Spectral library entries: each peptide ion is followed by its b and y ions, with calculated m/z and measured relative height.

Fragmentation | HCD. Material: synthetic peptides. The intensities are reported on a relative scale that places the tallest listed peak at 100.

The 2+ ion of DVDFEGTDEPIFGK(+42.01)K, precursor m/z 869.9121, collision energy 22
147.113 <11> "y1"
215.103 <10> "b2"
317.218 <4> "y2"
330.130 <35> "b3"
374.240 <29> "y3"
477.198 <21> "b4"
521.308 <32> "y4"
606.241 <33> "b5"
631.817 <7> "y11²⁺"
634.392 <2> "y5"
663.262 <8> "b6"
705.351 <22> "y12²⁺"
731.445 <48> "y6"
762.864 <21> "y13²⁺"
764.310 <11> "b7"
860.488 <18> "y7"
879.337 <7> "b8"
975.515 <33> "y8"
1008.379 <18> "b9"
1076.562 <20> "y9"
1133.584 <100> "y10"
1218.516 <9> "b11"
1262.626 <44> "y11"
1365.584 <7> "b12"
1409.695 <8> "y12"
1422.606 <2> "b13"
1524.722 <8> "y13"
1592.712 <6> "b14"

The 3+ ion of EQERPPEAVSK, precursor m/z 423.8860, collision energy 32
147.113 <36> "y1"
202.629 <2> "y4²⁺"
234.145 <100> "y2"
258.108 <2> "b2"
315.676 <6> "y6²⁺"
333.213 <21> "y3"
364.203 <20> "y7²⁺"
404.250 <44> "y4"
442.253 <56> "y8²⁺"
506.775 <72> "y9²⁺"
533.293 <20> "y5"
543.252 <3> "b4"
570.804 <6> "y10²⁺"
630.346 <37> "y6"
727.398 <26> "y7"
937.437 <2> "b8"

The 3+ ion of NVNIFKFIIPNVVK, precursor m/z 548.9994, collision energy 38
147.113 <19> "y1"
214.119 <31> "b2"
246.181 <16> "y2"
278.676 <9> "y5²⁺"
328.162 <15> "b3"
345.250 <8> "y3"
441.246 <10> "b4"
459.293 <8> "y4"
529.342 <3> "y9²⁺"
556.345 <100> "y5"
588.314 <5> "b5"
602.876 <2> "y10²⁺"
669.429 <21> "y6"
716.440 <5> "y12²⁺"
782.513 <13> "y7"
863.477 <13> "b7"
929.582 <21> "y8"
976.561 <4> "b8"
1057.677 <7> "y9"
1204.745 <3> "y10"

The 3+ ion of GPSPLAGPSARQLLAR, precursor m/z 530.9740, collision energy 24
155.081 <12> "b2"
175.119 <1> "y1"
242.114 <21> "b3"
452.250 <2> "b5"
506.307 <7> "y9²⁺"
523.287 <4> "b6"
534.817 <28> "y10²⁺"
570.336 <37> "y11²⁺"
626.878 <15> "y12²⁺"
675.404 <100> "y13²⁺"
718.920 <57> "y14²⁺"

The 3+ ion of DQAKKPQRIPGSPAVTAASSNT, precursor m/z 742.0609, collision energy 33
120.066 <21> "y1"
234.108 <34> "y2"
244.093 <43> "b2"
315.130 <32> "b3"
321.140 <9> "y3"
408.173 <8> "y4"
443.225 <4> "b4"
476.770 <5> "b8²⁺"
479.210 <7> "y5"
533.312 <8> "b9²⁺"
571.320 <23> "b5"
610.349 <3> "b11²⁺"
651.294 <3> "y7"
653.865 <21> "b12²⁺"
702.391 <3> "b13²⁺"
737.910 <75> "b14²⁺"
750.363 <14> "y8"
787.444 <100> "b15²⁺"
837.968 <59> "b16²⁺"
873.487 <77> "b17²⁺"
909.005 <70> "b18²⁺"
952.532 <34> "b8"
996.037 <19> "b20²⁺"
1306.723 <5> "b12"

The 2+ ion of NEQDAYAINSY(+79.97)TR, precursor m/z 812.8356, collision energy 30
175.119 <6> "y1"
244.093 <30> "b2"
276.167 <5> "y2"
372.151 <16> "b3"
487.178 <14> "b4"
519.196 <6> "y3"
558.215 <11> "b5"
606.228 <17> "y4"
720.271 <72> "y5"
721.279 <13> "b6"
792.316 <5> "b7"
833.355 <58> "y6"
904.392 <100> "y7"
905.400 <20> "b8"
1067.456 <66> "y8"
1138.493 <37> "y9"
1253.520 <37> "y10"
1381.578 <1> "y11"